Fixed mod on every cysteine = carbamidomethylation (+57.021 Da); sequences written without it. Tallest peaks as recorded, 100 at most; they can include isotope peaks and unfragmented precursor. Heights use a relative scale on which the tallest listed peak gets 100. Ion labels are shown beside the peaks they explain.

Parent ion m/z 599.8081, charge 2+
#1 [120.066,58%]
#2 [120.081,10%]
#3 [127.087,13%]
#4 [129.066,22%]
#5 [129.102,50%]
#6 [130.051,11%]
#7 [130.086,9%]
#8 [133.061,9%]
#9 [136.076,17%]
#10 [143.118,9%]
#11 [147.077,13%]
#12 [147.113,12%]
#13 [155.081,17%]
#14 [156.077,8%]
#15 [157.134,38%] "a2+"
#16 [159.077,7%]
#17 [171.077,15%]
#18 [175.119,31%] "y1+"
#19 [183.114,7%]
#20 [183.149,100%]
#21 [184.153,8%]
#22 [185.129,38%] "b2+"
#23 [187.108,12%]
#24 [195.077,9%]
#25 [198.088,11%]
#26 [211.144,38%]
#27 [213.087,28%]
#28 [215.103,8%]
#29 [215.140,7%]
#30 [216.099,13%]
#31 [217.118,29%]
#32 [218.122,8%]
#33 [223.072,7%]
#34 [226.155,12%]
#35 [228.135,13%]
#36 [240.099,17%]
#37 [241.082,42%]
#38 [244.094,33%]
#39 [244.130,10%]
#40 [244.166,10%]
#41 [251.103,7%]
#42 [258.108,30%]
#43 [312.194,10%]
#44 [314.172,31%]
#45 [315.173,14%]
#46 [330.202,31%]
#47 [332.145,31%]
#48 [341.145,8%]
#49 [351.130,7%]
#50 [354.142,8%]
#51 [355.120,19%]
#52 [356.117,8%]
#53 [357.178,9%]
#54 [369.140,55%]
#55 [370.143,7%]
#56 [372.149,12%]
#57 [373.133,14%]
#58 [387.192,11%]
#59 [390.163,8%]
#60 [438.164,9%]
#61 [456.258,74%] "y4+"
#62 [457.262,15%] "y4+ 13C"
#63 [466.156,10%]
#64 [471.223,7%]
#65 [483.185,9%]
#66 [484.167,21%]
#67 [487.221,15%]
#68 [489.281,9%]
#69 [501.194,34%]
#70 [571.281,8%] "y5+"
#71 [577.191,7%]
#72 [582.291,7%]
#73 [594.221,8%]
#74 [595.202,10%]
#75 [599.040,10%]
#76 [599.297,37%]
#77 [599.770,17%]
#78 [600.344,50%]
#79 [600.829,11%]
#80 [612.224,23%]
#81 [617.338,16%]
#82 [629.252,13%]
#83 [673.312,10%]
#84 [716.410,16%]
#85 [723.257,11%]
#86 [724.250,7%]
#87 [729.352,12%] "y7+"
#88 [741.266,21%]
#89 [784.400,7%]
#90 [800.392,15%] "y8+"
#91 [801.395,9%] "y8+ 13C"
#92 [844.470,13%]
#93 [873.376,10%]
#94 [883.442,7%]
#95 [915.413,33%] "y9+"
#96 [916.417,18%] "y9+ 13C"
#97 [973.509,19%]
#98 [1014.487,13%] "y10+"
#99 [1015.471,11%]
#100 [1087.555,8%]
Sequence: ALVDASADPSPR [very strong]
Theoretical neutral mass: 1197.5990 Da
Mass error: +2.2 ppm
Explained intensity: 17%
Cleavages seen: 7 of 11
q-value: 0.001
Neutral mass: 1197.602 Da

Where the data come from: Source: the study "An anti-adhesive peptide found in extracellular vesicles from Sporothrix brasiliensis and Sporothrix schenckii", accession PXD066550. The sample under study is from Sporothrix sp. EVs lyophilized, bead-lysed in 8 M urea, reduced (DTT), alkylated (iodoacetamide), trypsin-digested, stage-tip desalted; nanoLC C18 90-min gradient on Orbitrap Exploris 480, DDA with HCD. Cleaved with trypsin. Fragment spectra were generated by HCD and measured on Orbitrap Exploris 480.